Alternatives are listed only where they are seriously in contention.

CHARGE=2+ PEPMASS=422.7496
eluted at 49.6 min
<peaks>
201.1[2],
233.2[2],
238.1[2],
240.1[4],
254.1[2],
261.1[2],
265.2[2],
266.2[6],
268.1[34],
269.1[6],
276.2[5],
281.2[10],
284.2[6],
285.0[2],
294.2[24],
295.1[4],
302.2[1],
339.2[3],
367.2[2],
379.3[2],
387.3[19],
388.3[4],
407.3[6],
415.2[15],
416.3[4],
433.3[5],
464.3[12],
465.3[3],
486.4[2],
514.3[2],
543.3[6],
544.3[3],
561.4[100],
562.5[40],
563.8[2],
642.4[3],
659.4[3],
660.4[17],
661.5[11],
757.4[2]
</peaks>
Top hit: SPVPGLFK (0.99)
PTMs: none; Theoretical neutral mass: 843.4854 Da; Precursor error: -0.9 ppm; Observed mass: 843.485 Da; Residues the ladder does not order: F7-K8
Ion assignments:
- 266.2: b3-H2O
- 276.2: y2-H2O
- 281.2: y5²⁺
- 284.2: b3
- 294.2: y2
- 379.3: y7²⁺
- 407.3: y3
- 464.3: y4
- 465.3: y4+i
- 561.4: y5
- 562.5: y5+i
- 642.4: y6-H2O
- 660.4: y6
- 757.4: y7

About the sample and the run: The biological material was derived from Arabidopsis thaliana. Recorded for this sample: genotype: DCS6 overexpression (YFP tag); treatment: immunoprecipitation bait DCS6 (YFP tag). Peptides were generated by digestion with trypsin. The measurements used Orbitrap Fusion as the mass spectrometer and HCD for fragmentation. Fragment masses are of low resolution, good to about 0.5 m/z.